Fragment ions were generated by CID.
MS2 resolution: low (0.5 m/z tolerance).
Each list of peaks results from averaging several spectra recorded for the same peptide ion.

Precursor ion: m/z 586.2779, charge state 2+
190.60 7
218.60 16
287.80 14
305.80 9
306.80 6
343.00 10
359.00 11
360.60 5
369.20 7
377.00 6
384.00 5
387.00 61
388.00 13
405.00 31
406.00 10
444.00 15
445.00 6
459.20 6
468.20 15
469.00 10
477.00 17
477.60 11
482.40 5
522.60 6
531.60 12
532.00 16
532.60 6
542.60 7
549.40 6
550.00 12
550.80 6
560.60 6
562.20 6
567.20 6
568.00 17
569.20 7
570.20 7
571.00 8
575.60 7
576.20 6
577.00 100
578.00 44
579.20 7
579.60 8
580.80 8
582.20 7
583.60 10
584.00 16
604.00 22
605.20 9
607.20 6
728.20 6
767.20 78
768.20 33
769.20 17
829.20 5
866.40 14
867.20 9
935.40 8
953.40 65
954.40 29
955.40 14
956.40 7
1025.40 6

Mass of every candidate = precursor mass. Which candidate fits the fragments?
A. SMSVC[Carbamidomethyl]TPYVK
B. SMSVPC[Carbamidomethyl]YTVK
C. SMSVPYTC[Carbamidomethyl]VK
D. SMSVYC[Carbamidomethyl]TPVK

Option D, SMSVYC[Carbamidomethyl]TPVK. Matched b and y ions by option: 11 for A, 10 for B, 11 for C and 16 for D.

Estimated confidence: 0.99
What each peak is: b3-H2O at 287.80 | b3 at 305.80 | y3 at 343.00 | a4 at 377.00 | y6^2 at 384.00 | b4-H2O at 387.00 | b4-H2O iso1 at 388.00 | b4 at 405.00 | b4 iso1 at 406.00 | y4 at 444.00 | y4 iso1 at 445.00 | y8-H2O^2 at 468.20 | y8^2 at 477.00 | y9^2 at 542.60 | b5-H2O at 550.00 | b5 at 568.00 | p-H2O^2 at 577.00 | y5 at 604.00 | b6 at 728.20 | y6 at 767.20 | y6 iso1 at 768.20 | b7 at 829.20 | y7 at 866.40 | y8 at 953.40 | y8 iso1 at 954.40 | b9 at 1025.40